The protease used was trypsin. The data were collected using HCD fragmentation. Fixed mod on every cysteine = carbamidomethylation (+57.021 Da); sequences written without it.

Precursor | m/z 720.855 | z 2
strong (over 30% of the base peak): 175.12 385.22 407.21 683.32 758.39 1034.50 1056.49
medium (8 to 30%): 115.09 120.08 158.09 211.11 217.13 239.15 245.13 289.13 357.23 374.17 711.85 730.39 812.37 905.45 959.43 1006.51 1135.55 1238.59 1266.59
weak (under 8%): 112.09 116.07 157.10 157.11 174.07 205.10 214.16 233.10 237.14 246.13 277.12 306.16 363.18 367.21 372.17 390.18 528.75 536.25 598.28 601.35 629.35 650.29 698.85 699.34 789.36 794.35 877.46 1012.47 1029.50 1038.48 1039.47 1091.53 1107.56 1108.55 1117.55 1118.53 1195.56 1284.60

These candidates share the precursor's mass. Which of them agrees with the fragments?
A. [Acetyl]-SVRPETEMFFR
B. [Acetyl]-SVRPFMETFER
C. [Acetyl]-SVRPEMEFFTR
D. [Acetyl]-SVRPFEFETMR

Answer: D
Matched b and y ions per candidate: 7 for A, 8 for B, 8 for C and 16 for D.

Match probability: 0.99
Identified fragments: 112.09: imm. R-NH3, 120.08: imm. F, 157.11: y1-H2O, 158.09: y1-NH3, 175.12: y1, 205.10: int(TM-CO), 211.11: b2-H2O, 217.13: int(PF-CO), 233.10: int(TM), 245.13: int(PF), 277.12: int(FE), 289.13: y2-NH3, 306.16: y2, 357.23: a3, 367.21: b3-H2O, 374.17: int(PFE), 385.22: b3, 390.18: y3-NH3, 407.21: y3, 528.75: y8++, 536.25: y4, 598.28: y9-NH3++, 601.35: a5, 629.35: b5, 650.29: int(PFEFE), 683.32: y5, 711.85: precursor-H2O++, 730.39: a6, 758.39: b6, 794.35: y6-H2O, 812.37: y6, 877.46: a7, 905.45: b7, 959.43: y7, 1006.51: a8, 1034.50: b8, 1038.48: y8-H2O, 1039.47: y8-NH3, 1056.49: y8, 1107.56: a9, 1117.55: b9-H2O, 1118.53: b9-NH3, 1135.55: b9, 1195.56: y9-NH3, 1238.59: a10, 1266.59: b10